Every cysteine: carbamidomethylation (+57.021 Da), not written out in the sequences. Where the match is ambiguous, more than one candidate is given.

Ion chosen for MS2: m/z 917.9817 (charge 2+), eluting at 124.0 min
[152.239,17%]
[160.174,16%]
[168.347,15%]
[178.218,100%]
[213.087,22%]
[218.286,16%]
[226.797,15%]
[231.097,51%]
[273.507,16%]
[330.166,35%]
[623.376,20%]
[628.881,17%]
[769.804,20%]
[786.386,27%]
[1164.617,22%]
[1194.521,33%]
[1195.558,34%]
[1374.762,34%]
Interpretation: TEVMPLALEVVNTYQK [90%]
Chemical formula: C82H135N19O26S
Calculated mass: 1833.9546 Da
Error: -3.2 ppm
Bond coverage: 4 of 15
Protein's organism: Homo sapiens
Neutral mass: 1833.949 Da
Peak labels:
- b2-H2O, 213.087
- b2, 231.097
- b3, 330.166
- int. PLALEV, 623.376
- y10, 1164.617
- y12, 1374.762

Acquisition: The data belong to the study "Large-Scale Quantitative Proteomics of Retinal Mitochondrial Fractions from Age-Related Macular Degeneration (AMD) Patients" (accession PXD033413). Species: Homo sapiens. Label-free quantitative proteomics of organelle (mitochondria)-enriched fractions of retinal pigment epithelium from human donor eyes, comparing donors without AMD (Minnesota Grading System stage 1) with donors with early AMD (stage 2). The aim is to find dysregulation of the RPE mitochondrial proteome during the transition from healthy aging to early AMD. Digestion: trypsin. What were the spectra measured on? Orbitrap Fusion Lumos.